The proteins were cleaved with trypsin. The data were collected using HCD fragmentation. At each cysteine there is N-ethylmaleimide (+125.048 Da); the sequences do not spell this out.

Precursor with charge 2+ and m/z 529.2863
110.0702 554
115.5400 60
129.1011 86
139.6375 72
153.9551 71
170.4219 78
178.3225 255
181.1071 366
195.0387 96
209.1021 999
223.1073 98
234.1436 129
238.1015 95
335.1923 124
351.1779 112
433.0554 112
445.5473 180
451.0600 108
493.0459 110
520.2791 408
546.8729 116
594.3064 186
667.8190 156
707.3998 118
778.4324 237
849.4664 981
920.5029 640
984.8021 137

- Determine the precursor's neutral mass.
  The value is 1056.558 Da, the product of (m/z − 1.00728) and 2.

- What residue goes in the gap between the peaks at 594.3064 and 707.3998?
  The separation is 113.0934, consistent with leucine or isoleucine (L/I) at residue mass 113.0841.

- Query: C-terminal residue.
  K (lysine).

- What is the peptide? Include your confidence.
  HAAALSATTSK
Match probability: 99%

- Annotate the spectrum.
  immonium H 110.0702, y1-H2O 129.1011, a2 181.1071, b2 209.1021, y2 234.1436, y3 335.1923, b4 351.1779, parent-H2O²⁺ 520.2791, y6 594.3064, y7 707.3998, y8 778.4324, y9 849.4664, y10 920.5029

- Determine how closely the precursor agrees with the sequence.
  From the calculated m/z, 529.2855, an error of +1.6 ppm follows.

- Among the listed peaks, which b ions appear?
  b2 and b4.

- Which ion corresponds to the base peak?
  m/z 209.1021 is due to b2, that is, the first 2 residues (HA), charge 1+.

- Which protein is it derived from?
  Calcium-activated chloride channel family protein (Rt10032_c21g6530, A0A511KQ84, Rhodotorula toruloides), residues 455 to 465; it is shared, with other genes numbering 1.